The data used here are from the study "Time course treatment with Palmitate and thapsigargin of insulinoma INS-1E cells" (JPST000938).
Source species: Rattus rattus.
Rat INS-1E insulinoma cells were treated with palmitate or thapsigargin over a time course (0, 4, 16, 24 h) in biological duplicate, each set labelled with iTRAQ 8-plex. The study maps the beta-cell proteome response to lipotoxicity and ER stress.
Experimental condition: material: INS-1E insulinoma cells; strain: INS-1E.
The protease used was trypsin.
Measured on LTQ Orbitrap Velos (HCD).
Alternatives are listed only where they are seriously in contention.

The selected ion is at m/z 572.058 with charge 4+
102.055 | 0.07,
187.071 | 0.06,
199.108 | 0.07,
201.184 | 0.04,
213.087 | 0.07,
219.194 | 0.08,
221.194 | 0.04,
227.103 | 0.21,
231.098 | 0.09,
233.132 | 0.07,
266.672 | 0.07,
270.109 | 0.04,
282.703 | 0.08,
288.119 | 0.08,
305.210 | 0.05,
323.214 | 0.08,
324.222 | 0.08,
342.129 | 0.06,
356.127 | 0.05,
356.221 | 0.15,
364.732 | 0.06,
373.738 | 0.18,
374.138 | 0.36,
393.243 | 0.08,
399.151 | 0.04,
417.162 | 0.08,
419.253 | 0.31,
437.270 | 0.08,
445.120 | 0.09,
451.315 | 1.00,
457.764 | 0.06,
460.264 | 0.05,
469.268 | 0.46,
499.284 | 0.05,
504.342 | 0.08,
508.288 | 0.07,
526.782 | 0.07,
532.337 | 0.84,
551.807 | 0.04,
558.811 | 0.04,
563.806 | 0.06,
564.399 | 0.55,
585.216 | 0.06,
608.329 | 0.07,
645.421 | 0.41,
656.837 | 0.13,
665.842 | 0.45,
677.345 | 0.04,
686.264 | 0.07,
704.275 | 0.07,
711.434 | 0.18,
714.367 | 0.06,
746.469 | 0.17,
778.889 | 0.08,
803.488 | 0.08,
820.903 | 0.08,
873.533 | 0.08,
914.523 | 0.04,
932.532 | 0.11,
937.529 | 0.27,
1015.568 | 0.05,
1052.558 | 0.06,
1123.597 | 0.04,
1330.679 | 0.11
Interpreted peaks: 451.32 -> y1 +K[+304.2054] | 564.40 -> y2 +I | 282.70 -> y2^2 | 711.43 -> y3 +M[+15.9949] | 356.22 -> y3^2 | 937.53 -> y5 +PE | 469.27 -> y5^2 | 1052.56 -> y6 +D | 526.78 -> y6^2 | 1123.60 -> y7 +A | 677.35 -> y9^2 +TE | 820.90 -> y12^2 +TGE | 419.25 -> b1 +[+304.2054]-N | 532.34 -> b2 +L | 645.42 -> b3 +L | 746.47 -> b4 +T | 803.49 -> b5 +G | 932.53 -> b6 +E | 324.22 -> y3-CH4SO^2 | 873.53 -> y5-CH4SO | 437.27 -> y5-CH4SO^2 | 460.26 -> y5-H2O^2 | 914.52 -> b6-H2O | 1015.57 -> b7-H2O | 1330.68 -> b10-H2O | 504.34 -> a2 | 187.07 -> int GE | 199.11 -> int PE-CO | 213.09 -> int DP | 227.10 -> int PE | 231.10 -> int ET | 270.11 -> int TGE-H2O | 288.12 -> int TGE | 342.13 -> int DPE | 356.13 -> int PEM[+15.9949]-H2O | 374.14 -> int PEM[+15.9949] | 417.16 -> int GETE | 102.06 -> immonium E | 305.21 -> cleaved tag
Best hit: [+304.2054]-NLLTGETEADPEM[+15.9949]IK[+304.2054] - 99%
Mods: an iTRAQ 8-plex tag on the N-terminus, oxidation on M13 and an iTRAQ 8-plex tag on K15
Bond coverage: 12 of 14
Measured neutral mass: 2284.203 Da
Order not fixed by the main ion series: T7-E8, P11-E12